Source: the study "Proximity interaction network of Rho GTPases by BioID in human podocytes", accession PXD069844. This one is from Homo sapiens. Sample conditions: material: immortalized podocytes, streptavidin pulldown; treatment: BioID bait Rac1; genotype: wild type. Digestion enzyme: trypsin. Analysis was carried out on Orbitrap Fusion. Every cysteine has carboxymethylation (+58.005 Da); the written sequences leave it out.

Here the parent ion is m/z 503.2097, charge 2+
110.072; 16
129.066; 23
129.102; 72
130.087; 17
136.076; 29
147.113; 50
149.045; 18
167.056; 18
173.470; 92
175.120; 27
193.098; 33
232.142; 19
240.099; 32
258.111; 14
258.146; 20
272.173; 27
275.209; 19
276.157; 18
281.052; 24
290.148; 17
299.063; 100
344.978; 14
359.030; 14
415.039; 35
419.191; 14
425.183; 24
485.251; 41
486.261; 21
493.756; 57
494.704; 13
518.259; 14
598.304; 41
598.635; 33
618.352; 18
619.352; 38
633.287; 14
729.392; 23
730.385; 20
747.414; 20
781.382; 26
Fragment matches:
  175.120 y1 +R
  290.148 y2 +D
  419.191 y3 +E
  518.259 y4 +V
  633.287 y5 +D
Rank 1: QDEDVEDR
Conf.: 0.90
Mods: none
Molecular formula: C38H60N12O20
Mass error: +0.2 ppm
Matched intensity: 7%
Bonds covered: 5 of 7
Protein match: Partitioning defective 3 homolog (PARD3, Q8TEW0)
Location: 1166-1173
Protein's organism: Homo sapiens
Measured neutral mass: 1004.405 Da
Order not shown by the fragments: Q1-E3